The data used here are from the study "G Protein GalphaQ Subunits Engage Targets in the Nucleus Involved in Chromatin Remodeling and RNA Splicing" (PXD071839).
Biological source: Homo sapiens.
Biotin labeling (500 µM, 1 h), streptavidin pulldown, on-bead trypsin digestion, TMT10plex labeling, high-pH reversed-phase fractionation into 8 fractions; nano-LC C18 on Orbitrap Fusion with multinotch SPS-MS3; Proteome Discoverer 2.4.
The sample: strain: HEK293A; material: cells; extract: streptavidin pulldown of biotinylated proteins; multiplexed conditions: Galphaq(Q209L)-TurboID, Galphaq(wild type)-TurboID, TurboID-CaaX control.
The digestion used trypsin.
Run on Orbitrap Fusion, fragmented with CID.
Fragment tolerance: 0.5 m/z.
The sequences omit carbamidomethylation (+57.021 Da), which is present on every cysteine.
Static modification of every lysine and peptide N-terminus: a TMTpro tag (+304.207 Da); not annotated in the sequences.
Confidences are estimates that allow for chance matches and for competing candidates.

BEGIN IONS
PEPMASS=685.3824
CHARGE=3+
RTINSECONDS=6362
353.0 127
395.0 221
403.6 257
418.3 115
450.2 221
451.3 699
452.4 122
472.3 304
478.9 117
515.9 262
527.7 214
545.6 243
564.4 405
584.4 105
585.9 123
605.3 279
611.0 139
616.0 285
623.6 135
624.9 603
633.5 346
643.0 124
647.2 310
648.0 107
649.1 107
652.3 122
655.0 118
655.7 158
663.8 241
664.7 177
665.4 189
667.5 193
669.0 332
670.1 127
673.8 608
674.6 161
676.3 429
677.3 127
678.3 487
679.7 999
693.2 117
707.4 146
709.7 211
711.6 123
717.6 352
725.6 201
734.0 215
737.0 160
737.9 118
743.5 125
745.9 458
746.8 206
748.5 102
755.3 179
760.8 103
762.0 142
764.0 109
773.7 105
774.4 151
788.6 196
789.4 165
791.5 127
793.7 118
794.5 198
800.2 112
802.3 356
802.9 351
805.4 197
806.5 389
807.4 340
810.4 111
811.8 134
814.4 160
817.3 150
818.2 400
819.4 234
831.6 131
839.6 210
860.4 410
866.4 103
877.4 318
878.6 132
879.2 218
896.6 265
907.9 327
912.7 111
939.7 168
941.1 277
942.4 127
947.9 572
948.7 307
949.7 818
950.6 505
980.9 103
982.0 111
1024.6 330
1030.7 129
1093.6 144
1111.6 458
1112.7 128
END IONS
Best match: LECVAFSHQNLK
Reliability: confident
Mods: only the fixed ones; Calculated monoisotopic mass: 2053.1276 Da; Matched intensity: 29%; Backbone bonds with an ion: 8 of 11; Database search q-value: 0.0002; From protein: Fibronectin type-III domain-containing protein 3A (FNDC3A, Q9Y2H6); Residues: 957-968; Organism: Homo sapiens; Residues the ladder does not order: E2-C3, V4-A5, H8-Q9
Matched peaks:
451.3: y1
564.4: y2
678.3: y3
472.3: y5 2+
515.9: y6 2+
418.3: b1
707.4: b3
877.4: b5
1024.6: b6
1111.6: b7
745.9: b10 2+
802.3: b11 2+
1093.6: b7-H2O
624.9: y8 2+ or b8 2+
806.5: y4 or b4
679.7: p-H2O 3+
452.4: y1 M+1
878.6: b5 M+1
1112.7: b7 M+1